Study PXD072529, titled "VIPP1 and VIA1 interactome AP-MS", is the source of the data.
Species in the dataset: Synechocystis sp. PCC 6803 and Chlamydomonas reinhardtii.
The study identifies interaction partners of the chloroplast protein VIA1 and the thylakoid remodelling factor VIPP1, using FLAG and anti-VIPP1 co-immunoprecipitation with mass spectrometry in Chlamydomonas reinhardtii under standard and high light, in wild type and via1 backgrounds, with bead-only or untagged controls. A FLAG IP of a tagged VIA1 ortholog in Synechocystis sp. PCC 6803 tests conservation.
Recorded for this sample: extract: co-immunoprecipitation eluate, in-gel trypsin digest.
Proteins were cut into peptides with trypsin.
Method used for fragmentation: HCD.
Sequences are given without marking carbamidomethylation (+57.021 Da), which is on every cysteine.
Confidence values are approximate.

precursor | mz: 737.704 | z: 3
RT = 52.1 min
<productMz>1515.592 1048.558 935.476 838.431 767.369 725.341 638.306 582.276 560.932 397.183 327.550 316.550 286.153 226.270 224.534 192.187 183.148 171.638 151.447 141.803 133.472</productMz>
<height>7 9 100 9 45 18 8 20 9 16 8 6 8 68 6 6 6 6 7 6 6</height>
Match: VSHSDLQPGNQLPISSSSTTR, 90%
Mods: none | Elemental formula: C91H151N29O35 | Calculated monoisotopic mass: 2210.0927 Da | Share of listed intensity explained: 60% | Bond coverage: 6 of 20 | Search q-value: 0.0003 | Source protein: NADH:flavin oxidoreductase/NADH oxidase N-terminal domain-containing protein (CHLRE_03g210513v5, A8JBW0) | Protein positions: 168-188
Peak labels: 638.306 (y6); 725.341 (y7); 838.431 (y8); 935.476 (y9); 1048.558 (y10); 767.369 (b7); 582.276 (b11(2+)); 397.183 (internal QPGN)